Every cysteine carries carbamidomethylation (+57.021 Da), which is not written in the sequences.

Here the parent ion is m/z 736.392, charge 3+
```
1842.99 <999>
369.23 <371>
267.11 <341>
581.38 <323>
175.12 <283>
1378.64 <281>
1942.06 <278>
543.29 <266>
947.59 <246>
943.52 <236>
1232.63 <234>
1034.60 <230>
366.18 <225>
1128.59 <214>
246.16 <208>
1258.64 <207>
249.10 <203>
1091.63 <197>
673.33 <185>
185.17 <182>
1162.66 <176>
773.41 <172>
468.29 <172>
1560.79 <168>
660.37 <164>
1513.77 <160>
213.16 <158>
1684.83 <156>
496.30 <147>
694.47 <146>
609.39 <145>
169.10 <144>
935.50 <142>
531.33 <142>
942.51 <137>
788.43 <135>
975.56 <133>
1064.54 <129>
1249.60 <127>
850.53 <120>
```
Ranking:
  KLGVYLEATPAEFQEGLVSR (good)
Modifications: none
Monoisotopic mass: 2206.1634 Da
Intensity explained: 14%
Backbone bonds with an ion: 6 of 19
Source protein: Uncharacterized protein (SRIMR7_33825, A0ABY3Z9Z1)
Position in protein: 28-47
Taxon: Streptomyces rimosus
Measured neutral mass: 2206.154 Da
Stretches of unproven order: K1-T9, P10-A11, E15-S19
Peak annotations: 175.12 y1; 660.37 y6; 788.43 y7; 935.50 y8; 975.56 b9; 1064.54 y9; 1232.63 y11

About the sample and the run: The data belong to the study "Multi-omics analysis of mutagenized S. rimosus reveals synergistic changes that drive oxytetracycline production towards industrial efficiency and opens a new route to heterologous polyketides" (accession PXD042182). Derived from Streptomyces rimosus subsp. rimosus. Recorded for this sample: material: cells. The enzyme used for digestion was trypsin. MS/MS acquired on Q Exactive HF. These are deconvoluted peaks, so an ion of higher charge, the precursor included, can appear at its 1+ m/z.